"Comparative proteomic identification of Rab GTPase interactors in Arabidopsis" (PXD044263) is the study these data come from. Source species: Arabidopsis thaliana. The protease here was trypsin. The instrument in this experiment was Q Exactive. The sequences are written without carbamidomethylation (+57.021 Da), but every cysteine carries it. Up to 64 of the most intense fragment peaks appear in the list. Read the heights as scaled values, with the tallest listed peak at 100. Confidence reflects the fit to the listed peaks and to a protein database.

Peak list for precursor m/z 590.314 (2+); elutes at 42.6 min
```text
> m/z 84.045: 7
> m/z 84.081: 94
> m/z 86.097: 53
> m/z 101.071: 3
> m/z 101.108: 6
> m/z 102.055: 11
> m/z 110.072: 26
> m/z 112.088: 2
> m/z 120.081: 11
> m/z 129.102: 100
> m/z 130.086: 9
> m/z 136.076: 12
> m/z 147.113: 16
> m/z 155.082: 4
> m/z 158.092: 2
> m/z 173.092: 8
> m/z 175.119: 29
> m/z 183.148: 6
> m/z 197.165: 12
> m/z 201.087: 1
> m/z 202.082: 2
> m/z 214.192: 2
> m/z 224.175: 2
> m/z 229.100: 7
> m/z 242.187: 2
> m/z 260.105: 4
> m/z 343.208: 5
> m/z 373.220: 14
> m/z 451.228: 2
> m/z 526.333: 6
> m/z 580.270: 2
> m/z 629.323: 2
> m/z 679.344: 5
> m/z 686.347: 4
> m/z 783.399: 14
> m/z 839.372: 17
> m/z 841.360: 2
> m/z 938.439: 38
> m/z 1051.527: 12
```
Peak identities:
175.119	y1
451.228	y3
580.270	y4
679.344	y5
839.372	y6
938.439	y7
1051.527	y8
242.187	b2
158.092	y1-NH3
224.175	b2-H2O
101.108	a1
214.192	a2
84.045	Imm-E-H2O
84.081	Imm-K-NH3
86.097	Imm-L/I
102.055	Imm-E
112.088	Imm-R-NH3
120.081	Imm-F
Candidate peptides:
#1 KIVCVEFER, confident
Modifications: only the fixed ones
Theoretical neutral mass: 1178.6118 Da
Residues whose order the peaks leave open: F7-E8